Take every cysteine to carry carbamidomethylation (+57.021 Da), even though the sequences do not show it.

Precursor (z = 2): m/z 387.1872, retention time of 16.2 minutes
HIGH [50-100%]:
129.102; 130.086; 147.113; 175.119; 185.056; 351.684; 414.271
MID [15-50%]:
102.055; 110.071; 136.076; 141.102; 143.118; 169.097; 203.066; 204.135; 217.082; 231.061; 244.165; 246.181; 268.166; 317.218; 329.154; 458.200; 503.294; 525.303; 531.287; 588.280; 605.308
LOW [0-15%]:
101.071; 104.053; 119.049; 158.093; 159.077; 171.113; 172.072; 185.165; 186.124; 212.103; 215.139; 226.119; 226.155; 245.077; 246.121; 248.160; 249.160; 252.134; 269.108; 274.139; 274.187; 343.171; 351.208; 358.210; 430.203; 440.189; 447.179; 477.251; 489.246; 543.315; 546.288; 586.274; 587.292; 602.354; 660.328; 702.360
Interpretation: DDEPAVK (99%)
Modified residues: none | Formula: C32H52N8O14 | Calculated mass: 772.3603 Da | Error: -0.6 ppm | Measured neutral mass: 772.360 Da | Residues the ladder does not order: none
Ions assigned:
| m/z | ion |
|---|---|
| 147.11 | y1+ |
| 246.18 | y2+ |
| 317.22 | y3+ |
| 414.27 | y4+ |
| 543.32 | y5+ |
| 231.06 | b2+ |
| 129.10 | y1-H2O+ |
| 130.09 | y1-NH3+ |
| 525.30 | y5-H2O+ |
| 203.07 | a2+ |
| 268.17 | internal PAV |
| 102.06 | immonium E |

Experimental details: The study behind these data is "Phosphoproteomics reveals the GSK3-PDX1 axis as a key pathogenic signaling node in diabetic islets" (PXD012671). Species in the dataset: Homo sapiens and Mus musculus. The proteins underwent trypsin digestion. Mass spectrometer: Q Exactive. Fragmentation method: HCD.